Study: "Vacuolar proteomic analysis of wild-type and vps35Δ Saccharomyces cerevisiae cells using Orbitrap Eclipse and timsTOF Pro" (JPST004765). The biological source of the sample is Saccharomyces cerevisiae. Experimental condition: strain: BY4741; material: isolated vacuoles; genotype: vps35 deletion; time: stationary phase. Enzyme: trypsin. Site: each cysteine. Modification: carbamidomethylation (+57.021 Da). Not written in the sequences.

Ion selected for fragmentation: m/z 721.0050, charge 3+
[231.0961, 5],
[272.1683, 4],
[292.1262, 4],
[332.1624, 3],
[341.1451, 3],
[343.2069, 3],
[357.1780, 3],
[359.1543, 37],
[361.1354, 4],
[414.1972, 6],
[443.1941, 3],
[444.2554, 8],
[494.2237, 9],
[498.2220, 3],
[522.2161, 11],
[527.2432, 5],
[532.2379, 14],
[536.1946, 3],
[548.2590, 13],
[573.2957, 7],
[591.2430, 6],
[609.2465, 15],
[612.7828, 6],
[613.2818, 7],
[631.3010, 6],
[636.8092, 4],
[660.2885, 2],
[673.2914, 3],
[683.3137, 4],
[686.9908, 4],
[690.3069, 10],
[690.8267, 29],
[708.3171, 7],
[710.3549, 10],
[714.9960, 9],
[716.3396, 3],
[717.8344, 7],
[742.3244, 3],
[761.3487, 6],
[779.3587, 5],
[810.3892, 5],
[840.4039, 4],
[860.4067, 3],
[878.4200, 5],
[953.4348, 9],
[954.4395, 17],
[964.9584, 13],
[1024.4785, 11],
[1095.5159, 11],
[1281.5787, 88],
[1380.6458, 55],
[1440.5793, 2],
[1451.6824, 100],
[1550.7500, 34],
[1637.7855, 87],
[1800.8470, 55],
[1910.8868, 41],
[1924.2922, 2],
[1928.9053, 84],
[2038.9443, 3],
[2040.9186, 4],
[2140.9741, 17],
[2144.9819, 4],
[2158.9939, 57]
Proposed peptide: [+42.0106]-SEQHSVAVGKAADEHETAPR
How sure: probable, 90%
Molecular formula: C89H141N29O34; Calculated mass: 2160.0196 Da; Precursor mass error: -12.2 ppm; Protein match: Long chain fatty acyl-CoA synthetase (FAA3, A6ZVQ9)
Explained peaks:
- 231.0961: a_2
- 272.1683: y_2
- 343.2069: y_3
- 359.1543: a_3
- 444.2554: y_4
- 573.2957: y_5
- 612.7828: y_11 2+
- 613.2818: y_11 2+ M+1
- 690.8267: y_13 2+
- 710.3549: y_6
- 714.9960: precursor-H2O 3+
- 717.8344: b_14-NH3 2+
- 810.3892: y_16-H2O 2+
- 954.4395: y_8
- 1281.5787: y_12
- 1380.6458: y_13
- 1451.6824: b_14
- 1550.7500: y_15
- 1637.7855: y_16
- 1800.8470: b_17-H2O